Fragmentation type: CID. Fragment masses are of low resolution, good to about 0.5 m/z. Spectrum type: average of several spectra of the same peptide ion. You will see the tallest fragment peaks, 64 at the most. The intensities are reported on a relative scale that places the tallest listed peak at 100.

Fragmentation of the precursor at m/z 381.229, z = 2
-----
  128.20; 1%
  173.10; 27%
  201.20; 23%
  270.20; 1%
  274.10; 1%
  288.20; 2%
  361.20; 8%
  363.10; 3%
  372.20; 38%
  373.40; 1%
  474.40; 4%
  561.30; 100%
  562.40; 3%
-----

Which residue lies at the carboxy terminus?
Arginine, R.

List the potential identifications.
SISLSVR
Posterior probability: 98%

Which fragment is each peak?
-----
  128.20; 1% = ?
  173.10; 27% = a_2
  201.20; 23% = b_2
  270.20; 1% = b_3-H2O
  274.10; 1% = y_2
  288.20; 2% = b_3
  361.20; 8% = y_3
  363.10; 3% = ?
  372.20; 38% = precursor-H2O++
  373.40; 1% = ?
  474.40; 4% = y_4
  561.30; 100% = y_5
  562.40; 3% = y_5 isotope
-----

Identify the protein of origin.
Intermembrane lipid transfer protein vps1302 (vps1302, O42926), residues 1450 to 1456.

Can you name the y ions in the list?
y2, y3, y4 and y5.

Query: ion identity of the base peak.
The signal at m/z 561.30 corresponds to y_5, namely the last 5 residues (SLSVR), charge 1+.